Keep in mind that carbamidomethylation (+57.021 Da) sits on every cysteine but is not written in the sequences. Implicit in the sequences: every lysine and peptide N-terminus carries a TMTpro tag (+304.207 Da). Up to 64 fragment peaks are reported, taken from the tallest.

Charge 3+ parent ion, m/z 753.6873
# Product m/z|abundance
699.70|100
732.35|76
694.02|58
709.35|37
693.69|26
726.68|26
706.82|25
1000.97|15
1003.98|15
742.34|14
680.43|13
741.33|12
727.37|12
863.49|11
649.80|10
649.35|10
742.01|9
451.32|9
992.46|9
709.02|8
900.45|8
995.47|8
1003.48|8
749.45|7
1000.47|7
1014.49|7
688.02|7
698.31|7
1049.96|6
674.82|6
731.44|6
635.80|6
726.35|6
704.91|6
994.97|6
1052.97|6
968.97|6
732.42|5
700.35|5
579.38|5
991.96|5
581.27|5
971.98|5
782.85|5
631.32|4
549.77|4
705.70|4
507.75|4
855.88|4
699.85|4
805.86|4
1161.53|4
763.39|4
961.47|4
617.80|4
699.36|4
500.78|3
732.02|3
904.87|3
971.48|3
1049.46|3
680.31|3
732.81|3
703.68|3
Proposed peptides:
1) TNENHNM(+15.99)HNS(+79.97)TQK	confident
Modifications: oxidation on M7 and phosphorylation on S10
Elemental formula: C76[13C]14H146N25[15N]4O34PS
Theoretical neutral mass: 2258.0396 Da
Share of listed intensity explained: 35%
Bonds covered: 10 of 12
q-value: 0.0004
Measured neutral mass: 2258.040 Da
Residues the ladder does not order: T1-E3
Peak assignments: 451.32 (y1); 579.38 (y2); 680.43 (y3); 961.47 (y5); 549.77 (y6++); 680.31 (y8++); 805.86 (y10++); 649.35 (b3); 763.39 (b4); 900.45 (b5); 1014.49 (b6); 507.75 (b6++); 1161.53 (b7); 581.27 (b7++); 649.80 (b8++); 706.82 (b9++); 904.87 (b12++); 749.45 (y4-H3PO4); 863.49 (y5-H3PO4); 500.78 (y6-H3PO4++); 631.32 (y8-H3PO4++); 699.85 (y9-H3PO4++); 698.31 (b9-NH3++); 741.33 (b10-H3PO4++); 855.88 (b12-H3PO4++); 732.35 (precursor-CH4SO+++)

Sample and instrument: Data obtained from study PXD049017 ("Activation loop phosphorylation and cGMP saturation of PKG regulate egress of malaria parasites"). The sample was obtained from Plasmodium falciparum 3D7. Sample conditions: strain: 3D7; material: schizonts; treatment: compound 2 for 2 h then washout for 15 min; extract: phosphopeptides (SMOAC TiO2 and Fe-NTA), high pH reversed-phase fraction; tmt mix: PKG-GFP control, pkg T695A and pkg T695E lines (rapamycin treated), 3 biological x 2 technical replicates; fraction: 4. Enzyme: trypsin. Data were collected with CID fragmentation on Orbitrap Eclipse.